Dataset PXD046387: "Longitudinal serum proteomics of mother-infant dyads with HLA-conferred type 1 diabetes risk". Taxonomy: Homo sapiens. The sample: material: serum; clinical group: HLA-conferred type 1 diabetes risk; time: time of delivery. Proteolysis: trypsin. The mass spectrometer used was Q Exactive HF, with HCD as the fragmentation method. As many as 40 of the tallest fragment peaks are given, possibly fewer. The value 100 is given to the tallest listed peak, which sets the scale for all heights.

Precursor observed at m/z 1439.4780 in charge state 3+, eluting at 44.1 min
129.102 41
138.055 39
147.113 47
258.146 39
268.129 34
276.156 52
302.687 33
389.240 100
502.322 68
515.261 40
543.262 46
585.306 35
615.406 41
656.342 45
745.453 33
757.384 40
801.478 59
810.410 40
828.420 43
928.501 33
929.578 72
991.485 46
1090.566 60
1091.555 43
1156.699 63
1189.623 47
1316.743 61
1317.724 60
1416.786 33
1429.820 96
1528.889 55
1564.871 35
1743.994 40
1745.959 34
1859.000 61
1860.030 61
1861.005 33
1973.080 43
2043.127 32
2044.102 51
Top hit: APSTWLTAYVVKVFSLAVNLIAIDSQVLC(+57.02)GAVKWLILEK
How sure: 99%
Formula: C204H327N47O53S
Mass error: +1.5 ppm
Fragment assignments:
129.102 41 y1-H2O+
138.055 39 none
147.113 47 y1+
258.146 39 y2-H2O+
268.129 34 none
276.156 52 y2+
302.687 33 none
389.240 100 y3+
502.322 68 y4+
515.261 40 a5+
543.262 46 b5+
585.306 35 int. PSTWL
615.406 41 y5+
656.342 45 b6+
745.453 33 none
757.384 40 b7+
801.478 59 y6+
810.410 40 b8-H2O+
828.420 43 b8+
928.501 33 none
929.578 72 y7+
991.485 46 b9+
1090.566 60 b10+
1091.555 43 none
1156.699 63 y10+
1189.623 47 b11+
1316.743 61 y11+
1317.724 60 b12+
1416.786 33 b13+
1429.820 96 y12+
1528.889 55 y13+
1564.871 35 none
1743.994 40 y15+
1745.959 34 b16-H2O+
1859.000 61 y16+
1860.030 61 none
1861.005 33 none
1973.080 43 none
2043.127 32 y18+
2044.102 51 none